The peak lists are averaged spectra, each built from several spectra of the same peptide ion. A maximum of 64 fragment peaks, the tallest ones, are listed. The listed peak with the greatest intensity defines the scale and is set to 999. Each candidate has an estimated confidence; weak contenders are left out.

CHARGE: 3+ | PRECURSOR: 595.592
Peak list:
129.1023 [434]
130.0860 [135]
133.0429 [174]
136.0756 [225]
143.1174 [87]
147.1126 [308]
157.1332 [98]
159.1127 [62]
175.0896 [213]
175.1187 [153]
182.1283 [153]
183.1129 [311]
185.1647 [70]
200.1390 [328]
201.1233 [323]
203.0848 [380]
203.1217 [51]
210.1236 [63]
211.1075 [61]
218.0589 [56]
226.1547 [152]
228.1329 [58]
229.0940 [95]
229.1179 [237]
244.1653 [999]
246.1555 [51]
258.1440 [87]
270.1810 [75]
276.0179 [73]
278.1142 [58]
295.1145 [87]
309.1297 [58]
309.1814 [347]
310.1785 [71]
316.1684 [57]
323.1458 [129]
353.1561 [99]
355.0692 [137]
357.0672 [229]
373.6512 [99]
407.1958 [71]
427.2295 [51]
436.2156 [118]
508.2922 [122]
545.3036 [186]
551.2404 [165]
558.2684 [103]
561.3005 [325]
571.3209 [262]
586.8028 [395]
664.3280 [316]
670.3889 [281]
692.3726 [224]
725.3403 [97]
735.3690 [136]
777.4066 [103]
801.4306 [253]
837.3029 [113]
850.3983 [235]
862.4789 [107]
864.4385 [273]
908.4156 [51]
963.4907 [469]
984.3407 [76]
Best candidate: MAIC[Carbamidomethyl]GSC[Carbamidomethyl]GM[Oxidation]MVNNVPK (0.95)
Monoisotopic mass: 1783.7548 Da | Cleavages seen: 8 of 15 | From protein: Fumarate reductase iron-sulfur subunit (frdB, P0AC47) | Protein positions: 60-75 | Protein's organism: Escherichia coli
Interpreted peaks: 129.10: y1-H2O | 130.09: y1-NH3 | 133.04: Imm-C(cam) | 147.11: y1 | 175.09: a2 | 203.08: b2 | 226.15: y2-H2O | 244.17: y2 | 316.17: b3 | 427.23: internal VNNV | 571.32: y5 | 670.39: y6 | 801.43: y7 | 837.30: b8 | 984.34: b9

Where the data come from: Organism of origin: Escherichia coli. Spectra were acquired by HCD fragmentation.